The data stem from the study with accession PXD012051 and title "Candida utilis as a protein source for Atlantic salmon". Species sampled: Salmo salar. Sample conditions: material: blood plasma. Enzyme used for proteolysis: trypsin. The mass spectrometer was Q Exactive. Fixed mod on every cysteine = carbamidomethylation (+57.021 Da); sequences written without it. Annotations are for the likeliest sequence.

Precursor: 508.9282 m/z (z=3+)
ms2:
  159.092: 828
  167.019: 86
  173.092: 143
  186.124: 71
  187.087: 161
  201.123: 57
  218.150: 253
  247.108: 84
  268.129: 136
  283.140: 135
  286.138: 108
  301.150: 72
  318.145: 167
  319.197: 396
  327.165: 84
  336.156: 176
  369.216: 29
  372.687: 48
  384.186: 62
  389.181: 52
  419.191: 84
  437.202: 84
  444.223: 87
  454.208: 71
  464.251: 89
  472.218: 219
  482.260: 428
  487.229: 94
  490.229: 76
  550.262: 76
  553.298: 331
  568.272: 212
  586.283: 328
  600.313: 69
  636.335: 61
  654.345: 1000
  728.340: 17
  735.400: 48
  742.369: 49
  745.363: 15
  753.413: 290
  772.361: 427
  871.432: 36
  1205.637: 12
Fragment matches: 218.150 (y2 +AK), 319.197 (y3 +T), 482.260 (y4 +Y), 553.298 (y5 +A), 654.345 (y6 +T), 753.413 (y7 +V), 301.150 (b3 +DGK), 586.283 (b6 +PST), 772.361 (b7 +W), 871.432 (b8 +V), 201.123 (y2-NH3), 464.251 (y4-H2O), 636.335 (y6-H2O), 735.400 (y7-H2O), 283.140 (b3-H2O), 568.272 (b6-H2O), 173.092 (int(TA)), 186.124 (int(GK)), 268.129 (int(PST-H2O)), 286.138 (int(PST)), 318.145 (int(TAY-H2O)), 336.156 (int(TAY)), 437.202 (int(TAYT)), 472.218 (int(PSTW)), 159.092 (immonium W)
Shortlist:
1. DGKPSTWVTAYTAK (high, 99%)
Molecular formula: C69H105N17O22
Calculated monoisotopic mass: 1523.7620 Da
Protein: Complement C3 (LOC106569365, A0A1S3LZ12)
Protein's organism: Salmo salar
Precursor neutral mass: 1523.763 Da